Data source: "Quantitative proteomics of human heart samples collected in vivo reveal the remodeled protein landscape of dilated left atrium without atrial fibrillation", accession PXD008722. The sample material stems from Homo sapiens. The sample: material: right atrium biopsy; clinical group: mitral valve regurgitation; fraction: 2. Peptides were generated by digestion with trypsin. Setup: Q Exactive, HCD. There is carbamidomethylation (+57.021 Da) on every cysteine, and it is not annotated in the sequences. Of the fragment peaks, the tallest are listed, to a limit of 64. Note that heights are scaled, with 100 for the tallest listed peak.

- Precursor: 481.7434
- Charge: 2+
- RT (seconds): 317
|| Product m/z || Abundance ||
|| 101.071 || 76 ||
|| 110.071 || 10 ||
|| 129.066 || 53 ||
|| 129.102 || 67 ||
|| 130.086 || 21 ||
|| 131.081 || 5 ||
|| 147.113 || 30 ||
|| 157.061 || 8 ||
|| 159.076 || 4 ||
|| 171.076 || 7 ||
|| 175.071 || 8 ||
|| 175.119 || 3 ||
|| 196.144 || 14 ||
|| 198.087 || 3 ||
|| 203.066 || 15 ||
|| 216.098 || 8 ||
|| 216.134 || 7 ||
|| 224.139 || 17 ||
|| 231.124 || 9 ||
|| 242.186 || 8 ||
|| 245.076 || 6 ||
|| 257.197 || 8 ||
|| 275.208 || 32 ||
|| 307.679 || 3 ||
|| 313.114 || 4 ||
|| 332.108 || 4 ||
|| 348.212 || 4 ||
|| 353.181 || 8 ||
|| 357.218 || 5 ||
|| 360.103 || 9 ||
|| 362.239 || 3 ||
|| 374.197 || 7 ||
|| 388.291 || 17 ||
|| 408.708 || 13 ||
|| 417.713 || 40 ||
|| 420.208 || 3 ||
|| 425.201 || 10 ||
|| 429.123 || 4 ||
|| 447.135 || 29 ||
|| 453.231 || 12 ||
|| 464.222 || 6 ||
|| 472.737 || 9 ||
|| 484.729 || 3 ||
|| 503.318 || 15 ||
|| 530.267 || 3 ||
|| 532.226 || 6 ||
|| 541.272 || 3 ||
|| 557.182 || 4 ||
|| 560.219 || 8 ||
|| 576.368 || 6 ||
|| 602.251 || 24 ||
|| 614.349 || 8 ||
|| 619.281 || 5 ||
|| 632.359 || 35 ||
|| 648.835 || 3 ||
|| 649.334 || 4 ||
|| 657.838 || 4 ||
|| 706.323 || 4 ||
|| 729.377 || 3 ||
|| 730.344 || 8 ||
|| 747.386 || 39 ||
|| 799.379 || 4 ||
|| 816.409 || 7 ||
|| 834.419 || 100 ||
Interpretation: GASDEDLKK, 0.50; GASDEDIKK, 0.50
The sequence fits with Ile and with Leu.
Measured neutral mass: 961.472 Da
Peaks accounted for (best match):
m/z 101.071: a2
m/z 129.066: b2
m/z 129.102: y1-H2O
m/z 130.086: y1-NH3
m/z 131.081: AS-CO internal
m/z 147.113: y1
m/z 159.076: AS internal
m/z 175.071: SD-CO internal
m/z 198.087: b3-H2O
m/z 203.066: SD internal
m/z 216.098: b3
m/z 242.186: LK internal
m/z 245.076: DE internal
m/z 257.197: y2-H2O
m/z 275.208: y2
m/z 307.679: y5-H2O^2
m/z 313.114: b4-H2O
m/z 332.108: SDE internal
m/z 360.103: DED internal
m/z 374.197: y6^2
m/z 388.291: y3
m/z 408.708: y7-H2O^2
m/z 417.713: y7^2
m/z 447.135: SDED internal
m/z 453.231: y8^2
m/z 472.737: prec-H2O^2
m/z 503.318: y4
m/z 557.182: b6-H2O
m/z 614.349: y5-H2O
m/z 632.359: y5
m/z 729.377: y6-H2O
m/z 747.386: y6
m/z 816.409: y7-H2O
m/z 834.419: y7